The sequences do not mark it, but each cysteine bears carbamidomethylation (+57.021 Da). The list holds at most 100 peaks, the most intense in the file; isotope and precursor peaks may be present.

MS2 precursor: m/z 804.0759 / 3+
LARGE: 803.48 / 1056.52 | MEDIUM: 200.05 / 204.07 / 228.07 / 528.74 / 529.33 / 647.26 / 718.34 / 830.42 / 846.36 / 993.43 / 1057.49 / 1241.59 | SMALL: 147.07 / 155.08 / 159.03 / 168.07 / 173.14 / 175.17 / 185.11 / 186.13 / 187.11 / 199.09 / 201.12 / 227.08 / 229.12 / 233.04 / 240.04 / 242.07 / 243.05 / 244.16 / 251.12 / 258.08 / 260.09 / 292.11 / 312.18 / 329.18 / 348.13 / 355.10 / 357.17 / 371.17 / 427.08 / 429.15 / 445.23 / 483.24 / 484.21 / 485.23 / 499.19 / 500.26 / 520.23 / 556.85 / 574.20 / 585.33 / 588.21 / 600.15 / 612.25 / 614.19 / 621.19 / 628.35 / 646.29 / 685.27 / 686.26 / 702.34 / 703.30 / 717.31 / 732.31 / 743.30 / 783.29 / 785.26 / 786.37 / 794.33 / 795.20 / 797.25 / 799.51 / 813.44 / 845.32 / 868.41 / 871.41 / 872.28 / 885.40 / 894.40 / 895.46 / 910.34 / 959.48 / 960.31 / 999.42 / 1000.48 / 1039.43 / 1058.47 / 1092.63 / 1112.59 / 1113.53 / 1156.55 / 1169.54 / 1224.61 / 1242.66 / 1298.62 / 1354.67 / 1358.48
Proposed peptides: no peptide assigned
Observed mass: 2409.206 Da

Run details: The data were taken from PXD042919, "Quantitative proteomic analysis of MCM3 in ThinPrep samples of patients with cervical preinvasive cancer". Sample origin: Homo sapiens. Experimental condition: material: cervical cytology cells (ThinPrep liquid-based sample); method: Orbitrap Fusion Lumos, DDA. Protein cleavage by trypsin. Fragment tolerance: 0.5 m/z.